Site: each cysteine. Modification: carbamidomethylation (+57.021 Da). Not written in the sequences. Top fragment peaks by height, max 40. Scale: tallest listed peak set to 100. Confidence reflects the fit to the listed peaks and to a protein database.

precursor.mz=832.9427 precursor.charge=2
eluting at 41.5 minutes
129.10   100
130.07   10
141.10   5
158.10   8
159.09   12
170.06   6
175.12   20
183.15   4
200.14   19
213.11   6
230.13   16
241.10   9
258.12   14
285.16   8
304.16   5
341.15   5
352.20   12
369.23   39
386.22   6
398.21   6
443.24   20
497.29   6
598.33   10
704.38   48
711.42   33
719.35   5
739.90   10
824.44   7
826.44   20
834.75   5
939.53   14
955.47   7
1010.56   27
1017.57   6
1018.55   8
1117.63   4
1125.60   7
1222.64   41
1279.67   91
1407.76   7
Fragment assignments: 175.12 y1; 369.23 y3; 497.29 y4; 598.33 y5; 711.42 y6; 826.44 y7; 939.53 y8; 1010.56 y9; 1125.60 y10; 1222.64 y11; 1279.67 y12; 1407.76 y13; 704.38 y13++; 739.90 y14++; 258.12 b2; 386.22 b3; 443.24 b4; 352.20 y3-NH3; 230.13 a2; 824.44 prec-NH3++; 200.14 internal-AK; 341.15 internal-GPDA; 398.21 internal-KGPD; 159.09 imm(W)
Matches:
  WAKGPDALDLTQPPR 0.99
Elemental formula: C75H117N21O22
Calculated monoisotopic mass: 1663.8682 Da
Error: +1.6 ppm
Matched intensity: 72%
Backbone bonds with an ion: 13 of 14
Protein match: DUF6421 family protein (OGH68_04270, A0ABY6I411)
Protein positions: 407-421
Neutral mass: 1663.871 Da

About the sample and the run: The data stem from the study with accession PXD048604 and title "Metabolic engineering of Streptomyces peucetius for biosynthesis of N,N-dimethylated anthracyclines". The sample was obtained from Streptomyces peucetius subsp. caesius. Peptides were produced with trypsin as the protease. Fragmentation: HCD; instrument: Q Exactive HF.